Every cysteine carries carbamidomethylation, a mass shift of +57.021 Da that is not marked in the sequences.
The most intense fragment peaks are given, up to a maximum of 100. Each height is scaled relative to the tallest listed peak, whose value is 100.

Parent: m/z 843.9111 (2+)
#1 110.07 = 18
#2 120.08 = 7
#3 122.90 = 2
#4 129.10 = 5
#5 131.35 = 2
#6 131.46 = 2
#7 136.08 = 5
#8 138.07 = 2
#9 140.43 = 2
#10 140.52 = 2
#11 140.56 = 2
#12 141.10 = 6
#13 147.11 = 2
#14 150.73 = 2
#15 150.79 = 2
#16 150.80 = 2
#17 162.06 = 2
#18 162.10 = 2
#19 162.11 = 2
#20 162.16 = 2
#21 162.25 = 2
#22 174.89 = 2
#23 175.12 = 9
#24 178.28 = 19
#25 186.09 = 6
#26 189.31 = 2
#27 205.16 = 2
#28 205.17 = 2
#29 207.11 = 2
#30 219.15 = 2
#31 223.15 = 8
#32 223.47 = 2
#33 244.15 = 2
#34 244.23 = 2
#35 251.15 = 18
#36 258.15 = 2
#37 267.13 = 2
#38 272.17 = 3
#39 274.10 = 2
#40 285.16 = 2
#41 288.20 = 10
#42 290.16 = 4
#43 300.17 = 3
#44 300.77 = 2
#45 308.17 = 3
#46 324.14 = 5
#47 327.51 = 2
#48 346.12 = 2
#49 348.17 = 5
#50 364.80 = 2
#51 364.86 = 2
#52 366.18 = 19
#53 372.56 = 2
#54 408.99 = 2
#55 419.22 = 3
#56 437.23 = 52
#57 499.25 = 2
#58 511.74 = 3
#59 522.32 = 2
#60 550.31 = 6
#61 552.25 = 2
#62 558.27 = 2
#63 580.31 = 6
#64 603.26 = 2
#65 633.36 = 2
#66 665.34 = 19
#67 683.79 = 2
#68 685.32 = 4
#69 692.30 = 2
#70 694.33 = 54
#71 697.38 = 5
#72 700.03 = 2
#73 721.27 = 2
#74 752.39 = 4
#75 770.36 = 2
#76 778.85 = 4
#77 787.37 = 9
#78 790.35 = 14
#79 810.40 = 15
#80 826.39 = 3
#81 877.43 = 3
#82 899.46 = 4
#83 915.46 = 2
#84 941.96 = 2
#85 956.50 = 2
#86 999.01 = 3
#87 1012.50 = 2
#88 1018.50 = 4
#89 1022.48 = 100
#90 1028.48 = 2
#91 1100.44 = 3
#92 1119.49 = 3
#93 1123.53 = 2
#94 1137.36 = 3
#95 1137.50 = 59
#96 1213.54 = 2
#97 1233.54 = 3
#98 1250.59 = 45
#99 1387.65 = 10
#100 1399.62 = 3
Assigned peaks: immonium H (110.07) | immonium Y (136.08) | y1+ (175.12) | int(HL-CO) (223.15) | int(HL) (251.15) | a2+ (272.17) | y2+ (288.20) | b2+ (300.17) | int(WH) (324.14) | int(DTE) (346.12) | int(HLD) (366.18) | b3-H2O+ (419.22) | b3+ (437.23) | y8++ (511.74) | a4+ (522.32) | b4+ (550.31) | int(WHLD) (552.25) | y4+ (580.31) | b5+ (665.34) | y11-H2O++ (685.32) | y11++ (694.33) | y12-NH3++ (778.85) | y12++ (787.37) | y6+ (810.40) | b7+ (877.43) | y8+ (1022.48) | y9-H2O+ (1119.49) | y9+ (1137.50) | y10+ (1250.59) | y11+ (1387.65) | b11+ (1399.62)
Sequences that fit:
1. LWHLDPDTEYEIR, probability 0.99
Calculated mass: 1685.8049 Da
Precursor error: +1.6 ppm
Bonds covered: 9 of 12
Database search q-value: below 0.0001
Protein match: Receptor-type tyrosine-protein phosphatase kappa (PTPRK, Q15262)
Protein's organism: Homo sapiens
Residues whose order the peaks leave open: P6-D7, T8-E9, Y10-E11

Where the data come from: Species sampled: Homo sapiens. The study asks how the lysosomal protein TMEM55B coordinates cellular responses to oxidative stress. GFP-tagged TMEM55B (wild type or the PPXY-motif mutant P66A) was immunoprecipitated from U2OS cells treated with or without sodium arsenite, and the interactors and ubiquitination sites of TMEM55B were identified by mass spectrometry. Conditions of this sample: strain: U2OS; material: cells; genotype: overexpression of TMEM55B-GFP; extract: GFP immunoprecipitation, gel bands. enzyme=trypsin. Recorded with HCD fragmentation (instrument: Orbitrap Fusion Lumos).